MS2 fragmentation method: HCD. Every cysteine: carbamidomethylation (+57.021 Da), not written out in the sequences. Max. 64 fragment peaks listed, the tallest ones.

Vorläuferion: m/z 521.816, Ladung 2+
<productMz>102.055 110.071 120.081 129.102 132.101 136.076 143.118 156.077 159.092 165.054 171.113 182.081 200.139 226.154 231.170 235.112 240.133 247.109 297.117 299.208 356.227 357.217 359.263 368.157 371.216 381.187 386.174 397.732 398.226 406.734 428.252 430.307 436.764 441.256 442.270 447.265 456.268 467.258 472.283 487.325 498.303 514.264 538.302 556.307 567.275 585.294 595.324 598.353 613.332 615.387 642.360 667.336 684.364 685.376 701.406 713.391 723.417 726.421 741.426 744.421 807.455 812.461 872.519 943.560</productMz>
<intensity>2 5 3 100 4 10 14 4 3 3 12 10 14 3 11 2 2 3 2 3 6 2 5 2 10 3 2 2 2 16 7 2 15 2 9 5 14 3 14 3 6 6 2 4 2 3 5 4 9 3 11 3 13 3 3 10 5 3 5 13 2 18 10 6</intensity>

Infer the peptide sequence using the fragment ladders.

Neutral mass 1041.617 Da (precursor m/z 521.816, 2+).

Beginning at water plus a proton (19.018), read the y ions from the C-terminus:
y1 132.101: +113.083 = L/I
y2 231.170: +99.069 = V
y3 359.263: +128.093 = K
y4 430.307: +71.044 = A
y5 487.325: +57.018 = G
y6 615.387: +128.062 = Q
y7 744.421: +129.034 = E
y8 872.519: +128.098 = K
y9 943.560: +71.041 = A
Interval from the last y ion to the full peptide (MH+): 99.06 = V

The b series is read from the N-terminus and starts from a proton (1.007):
b2 171.113: +170.106 = a gap that fits A + V, or G + L/I (order open)
b3 299.208: +128.095 = K
b4 428.252: +129.044 = E
b5 556.307: +128.055 = Q
b6 613.332: +57.025 = G
b7 684.364: +71.032 = A
b8 812.461: +128.097 = K
Last b ion to MH+ minus water: 212.15 = a gap that fits L/I + V (order open)

Match: VAKEQGAKVL, calculated mass 1041.618 Da. Telling L from I takes more than these masses.

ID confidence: 0.99
Fragment ions: b8 812.461; b8++ 406.734; y8++ 436.764; b9++ 456.268; a2 143.118; int AK 200.139; y9++ 472.283; y7 744.421; b7 684.364; b2 171.113; y2 231.170; y8 872.519; b6 613.332; b4 428.252; y9 943.560; int GAKV 356.227; b6-H2O 595.324; b9-H2O++ 447.265; y3 359.263; y6-NH3 598.353; y1 132.101; b5 556.307; b3 299.208; y5 487.325; y6 615.387; y7-H2O 726.421; b7-NH3 667.336; y4 430.307; imm E 102.055; b8-H2O++ 397.732; b5-H2O 538.302; b8-NH3++ 398.226